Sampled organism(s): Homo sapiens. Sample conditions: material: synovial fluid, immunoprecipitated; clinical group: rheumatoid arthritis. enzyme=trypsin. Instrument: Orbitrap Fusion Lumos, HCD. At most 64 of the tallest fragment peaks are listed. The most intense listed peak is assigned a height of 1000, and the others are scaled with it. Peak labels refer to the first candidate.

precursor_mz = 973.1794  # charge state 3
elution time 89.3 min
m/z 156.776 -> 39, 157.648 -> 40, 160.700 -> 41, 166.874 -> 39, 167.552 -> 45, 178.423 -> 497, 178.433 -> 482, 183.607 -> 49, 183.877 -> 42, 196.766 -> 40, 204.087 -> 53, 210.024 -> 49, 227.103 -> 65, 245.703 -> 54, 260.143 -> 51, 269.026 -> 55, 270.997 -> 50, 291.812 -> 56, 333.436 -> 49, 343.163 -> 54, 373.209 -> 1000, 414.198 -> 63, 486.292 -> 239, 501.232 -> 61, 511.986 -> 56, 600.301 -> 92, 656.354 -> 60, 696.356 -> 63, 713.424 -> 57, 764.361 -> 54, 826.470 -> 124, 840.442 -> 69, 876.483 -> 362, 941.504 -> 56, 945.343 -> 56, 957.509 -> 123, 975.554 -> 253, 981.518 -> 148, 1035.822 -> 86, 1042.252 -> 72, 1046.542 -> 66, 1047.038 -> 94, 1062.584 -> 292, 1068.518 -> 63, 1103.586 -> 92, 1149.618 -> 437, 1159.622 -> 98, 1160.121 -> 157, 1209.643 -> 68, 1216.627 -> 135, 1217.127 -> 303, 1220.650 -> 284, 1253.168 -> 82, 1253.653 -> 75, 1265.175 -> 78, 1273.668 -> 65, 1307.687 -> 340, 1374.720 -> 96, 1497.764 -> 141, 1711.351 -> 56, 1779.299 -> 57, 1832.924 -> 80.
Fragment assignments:
373.209 y3 +PEK
486.292 y4 +L
713.424 y6 +NL
876.483 y7 +Y
975.554 y8 +V
1062.584 y9 +S
1149.618 y10 +S
1220.650 y11 +A
1307.687 y12 +S
1832.924 y17
1046.542 y19(2+) +MK
1159.622 y21(2+) +LL
414.198 b4
501.232 b5 +S
600.301 b6 +V
826.470 b8 +LL
957.509 b9 +M
1497.764 b14
1216.627 b23(2+)
696.356 b7-NH3
840.442 b16-H2O(2+)
227.103 PE internal
260.143 MK internal
343.163 VDQ internal
1047.038 y19(2+) M+1
1160.121 y21(2+) M+1
1217.127 b23(2+) M+1
Sequence: AVDQSVLLMKPDAELSASSVYNLLPEK
Probability correct: 0.99
Other candidates: none close
Mods: none | Chemical formula: C129H213N31O43S | Precursor error: +0.3 ppm | Intensity explained: 63% | Cleavages seen: 16 of 26 | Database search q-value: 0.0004 | Source protein: Alpha-2-macroglobulin (A2M, P01023) | Residues the ladder does not order: A1-Q4, P11-E14, N22-L23, P25-K27